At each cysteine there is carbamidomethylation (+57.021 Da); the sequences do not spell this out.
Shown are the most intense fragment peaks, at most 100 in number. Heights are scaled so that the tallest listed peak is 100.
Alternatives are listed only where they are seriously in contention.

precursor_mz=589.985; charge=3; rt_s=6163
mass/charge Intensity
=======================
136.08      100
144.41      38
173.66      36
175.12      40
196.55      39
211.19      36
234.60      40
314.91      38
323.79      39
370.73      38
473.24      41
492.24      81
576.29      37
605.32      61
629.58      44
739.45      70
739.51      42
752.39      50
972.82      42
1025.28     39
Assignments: 136.08 -> imm(Y), 175.12 -> y1, 492.24 -> y4, 605.32 -> y5, 739.45 -> b6, 752.39 -> y6
Top hit: LNREILYNFISTER 90%
Formula: C79H126N22O24
Calculated monoisotopic mass: 1766.9315 Da
Share of listed intensity explained: 42%
Bond coverage: 5 of 13
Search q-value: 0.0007
Protein's organism: Sparus aurata

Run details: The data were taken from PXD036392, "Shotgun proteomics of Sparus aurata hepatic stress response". Taxon: Sparus aurata. Sample details: material: liver; trial: overcrowding; time: 54 days. Peptides were produced with trypsin as the protease. Acquisition instrument: Q Exactive.